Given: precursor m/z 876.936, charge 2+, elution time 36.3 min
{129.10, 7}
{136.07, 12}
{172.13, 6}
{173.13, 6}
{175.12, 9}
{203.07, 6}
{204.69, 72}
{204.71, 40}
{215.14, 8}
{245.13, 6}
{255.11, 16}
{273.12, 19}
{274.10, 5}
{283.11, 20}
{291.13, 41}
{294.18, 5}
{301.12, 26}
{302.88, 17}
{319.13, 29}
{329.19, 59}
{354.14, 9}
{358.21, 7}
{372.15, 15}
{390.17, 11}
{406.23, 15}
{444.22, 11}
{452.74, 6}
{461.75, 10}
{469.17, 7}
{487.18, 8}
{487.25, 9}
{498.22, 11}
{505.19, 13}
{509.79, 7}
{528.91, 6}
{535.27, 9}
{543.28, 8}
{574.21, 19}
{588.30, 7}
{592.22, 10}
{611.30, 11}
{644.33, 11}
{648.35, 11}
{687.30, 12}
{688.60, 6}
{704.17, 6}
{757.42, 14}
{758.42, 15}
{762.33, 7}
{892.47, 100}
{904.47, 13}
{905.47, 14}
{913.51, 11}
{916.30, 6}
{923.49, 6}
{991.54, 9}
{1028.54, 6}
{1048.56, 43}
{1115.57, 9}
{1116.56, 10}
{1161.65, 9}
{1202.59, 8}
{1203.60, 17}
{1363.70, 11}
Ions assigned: 406.23 -> y4, 535.27 -> y5 +E, 648.35 -> y6 +L, 892.47 -> y8 +PF, 991.54 -> y9 +V, 1048.56 -> y10 +G, 1161.65 -> y11 +L, 1363.70 -> y13 +DS, 319.13 -> b2 +(+42.01)-EF, 390.17 -> b3 +A, 505.19 -> b4 +D, 592.22 -> b5 +S, 762.33 -> b7 +LG, 129.10 -> y1-H2O, 301.12 -> b2-H2O, 372.15 -> b3-H2O, 487.18 -> b4-H2O, 574.21 -> b5-H2O, 687.30 -> b6-H2O, 291.13 -> a2, 203.07 -> internal-DS, 245.13 -> internal-PF, 274.10 -> internal-ADS, 358.21 -> internal-PFL, 487.25 -> internal-PFLE, 588.30 -> internal-PFLET
Rank 1: (+42.01)-EFADSLGVPFLETSAK - 0.65
Precursor neutral mass: 1751.857 Da

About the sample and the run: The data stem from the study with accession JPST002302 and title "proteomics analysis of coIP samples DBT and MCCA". Taxon: Mus musculus. Experimental condition: treatment: anti-DBT antibody pull-down. Protease used: trypsin. The instrument was Q Exactive, and the fragmentation method was HCD.